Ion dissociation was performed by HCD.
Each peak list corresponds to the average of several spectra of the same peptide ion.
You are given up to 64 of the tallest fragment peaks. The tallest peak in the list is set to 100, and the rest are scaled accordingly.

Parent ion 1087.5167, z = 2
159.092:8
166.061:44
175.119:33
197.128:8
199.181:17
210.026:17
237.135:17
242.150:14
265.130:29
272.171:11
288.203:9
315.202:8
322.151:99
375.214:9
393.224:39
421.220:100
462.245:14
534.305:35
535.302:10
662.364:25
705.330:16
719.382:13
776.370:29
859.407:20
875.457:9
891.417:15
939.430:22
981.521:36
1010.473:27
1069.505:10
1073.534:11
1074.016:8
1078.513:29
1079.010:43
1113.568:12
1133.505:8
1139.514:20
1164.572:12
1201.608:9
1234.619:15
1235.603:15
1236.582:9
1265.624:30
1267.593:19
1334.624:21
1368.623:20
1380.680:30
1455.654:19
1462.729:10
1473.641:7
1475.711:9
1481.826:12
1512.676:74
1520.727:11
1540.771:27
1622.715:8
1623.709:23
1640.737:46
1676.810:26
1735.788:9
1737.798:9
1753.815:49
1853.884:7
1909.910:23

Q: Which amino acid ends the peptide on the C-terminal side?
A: Arginine, i.e. R.

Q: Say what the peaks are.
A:
175.119 y1+ +R
462.245 y3+ +TW
705.330 y5+ +NE
776.370 y6+ +A
939.430 y7+ +Y
1010.473 y8+ +A
1139.514 y9+ +E
1368.623 y11+ +TQ
1455.654 y12+ +S
1512.676 y13+ +G
1640.737 y14+ +Q
1753.815 y15+ +L
1909.910 y17+ +GV
166.061 b1+ +[Formyl]-H
265.130 b2+ +V
322.151 b3+ +G
421.220 b4+ +V
534.305 b5+ +L
662.364 b6+ +Q
719.382 b7+ +G
1164.572 b11+
1235.603 b12+ +A
1622.715 y14-H2O+
1623.709 y14-NH3+
237.135 a2+
393.224 a4+
1078.513 parent-H2O++
1079.010 parent-NH3++
242.150 LQ internal
159.092 imm. W
535.302 b5+ isotope

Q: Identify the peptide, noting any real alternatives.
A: [Formyl]-HVGVLQGSTQEAYANETWR
Confidence in the match: high
Not ruled out: none

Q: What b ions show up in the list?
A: b1, b2, b3, b4, b5, b6, b7, b11 and b12.